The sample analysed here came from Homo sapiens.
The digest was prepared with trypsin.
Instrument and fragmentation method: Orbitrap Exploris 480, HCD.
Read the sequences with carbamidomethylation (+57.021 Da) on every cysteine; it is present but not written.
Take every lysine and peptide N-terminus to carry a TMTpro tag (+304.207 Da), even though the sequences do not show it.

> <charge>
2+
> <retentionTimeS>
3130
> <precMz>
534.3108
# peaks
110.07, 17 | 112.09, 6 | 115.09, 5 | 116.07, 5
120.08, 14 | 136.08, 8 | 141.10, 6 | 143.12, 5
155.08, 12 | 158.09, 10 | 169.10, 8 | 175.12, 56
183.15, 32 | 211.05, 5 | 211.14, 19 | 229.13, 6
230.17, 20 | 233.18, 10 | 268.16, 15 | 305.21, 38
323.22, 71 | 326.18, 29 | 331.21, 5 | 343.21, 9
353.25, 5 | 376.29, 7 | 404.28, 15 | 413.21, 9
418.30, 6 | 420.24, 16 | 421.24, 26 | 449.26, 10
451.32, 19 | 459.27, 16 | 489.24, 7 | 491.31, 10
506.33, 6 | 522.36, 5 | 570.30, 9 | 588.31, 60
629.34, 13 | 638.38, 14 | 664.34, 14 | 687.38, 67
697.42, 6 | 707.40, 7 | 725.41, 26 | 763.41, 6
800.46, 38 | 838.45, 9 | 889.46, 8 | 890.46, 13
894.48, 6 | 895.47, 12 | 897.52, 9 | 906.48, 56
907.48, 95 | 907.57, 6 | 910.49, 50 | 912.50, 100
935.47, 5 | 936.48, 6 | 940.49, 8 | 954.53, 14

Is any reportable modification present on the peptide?
No reportable modification.

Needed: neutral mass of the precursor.
1066.607 Da. Working: subtract the proton mass 1.00728 from the m/z, then multiply by 2.

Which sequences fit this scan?
1. VSFSPAR	95%

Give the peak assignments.
y1 = 175.12, y3 = 343.21, y6 = 664.34, b1 = 404.28, b2 = 491.31, b3 = 638.38, b4 = 725.41, y1-17 = 158.09, y2-17 = 229.13, y3-17 = 326.18, y4-17 = 413.21, b4-18 = 707.40, a1 = 376.29, a4 = 697.42, R-17 immonium = 112.09, F immonium = 120.08, tag ion = 305.21

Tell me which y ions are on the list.
y1, y3 and y6.

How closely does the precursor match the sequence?
The calculated value is m/z 534.3121, and the resulting error is -2.4 ppm.